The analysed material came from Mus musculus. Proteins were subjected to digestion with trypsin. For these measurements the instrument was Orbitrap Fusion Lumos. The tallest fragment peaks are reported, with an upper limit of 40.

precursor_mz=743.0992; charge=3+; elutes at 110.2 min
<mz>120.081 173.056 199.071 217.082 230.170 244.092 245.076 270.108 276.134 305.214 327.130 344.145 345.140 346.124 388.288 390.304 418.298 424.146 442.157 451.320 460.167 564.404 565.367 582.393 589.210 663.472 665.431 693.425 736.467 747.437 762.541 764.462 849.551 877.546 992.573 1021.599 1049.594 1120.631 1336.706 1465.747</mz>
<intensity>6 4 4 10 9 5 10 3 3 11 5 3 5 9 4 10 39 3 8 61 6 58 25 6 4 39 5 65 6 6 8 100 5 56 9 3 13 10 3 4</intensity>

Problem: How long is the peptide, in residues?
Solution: Peptide length = 15 residues.

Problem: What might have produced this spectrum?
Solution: [TMTpro]-IFQALN[Deamidated]GATDEVVLK[TMTpro], 99%

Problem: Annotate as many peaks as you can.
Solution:
m/z 120.081: immonium F
m/z 173.056: internal N[Deamidated]G
m/z 199.071: internal TD-H2O
m/z 217.082: internal TD
m/z 244.092: internal N[Deamidated]GA
m/z 245.076: internal DE
m/z 276.134: internal FQ
m/z 305.214: whole tag
m/z 344.145: internal DEV
m/z 345.140: internal N[Deamidated]GAT
m/z 346.124: internal TDE
m/z 390.304: a1
m/z 418.298: b1
m/z 451.320: y1
m/z 564.404: y2
m/z 565.367: b2
m/z 663.472: y3
m/z 665.431: a3
m/z 693.425: b3
m/z 736.467: a4
m/z 747.437: b4-NH3
m/z 762.541: y4
m/z 764.462: b4
m/z 849.551: a5
m/z 877.546: b5
m/z 992.573: b6
m/z 1021.599: a7
m/z 1049.594: b7
m/z 1120.631: b8
m/z 1336.706: b10
m/z 1465.747: b11

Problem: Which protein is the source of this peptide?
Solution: Procollagen-lysine,2-oxoglutarate 5-dioxygenase 2 (Plod2, Q9R0B9), residues 218 to 232.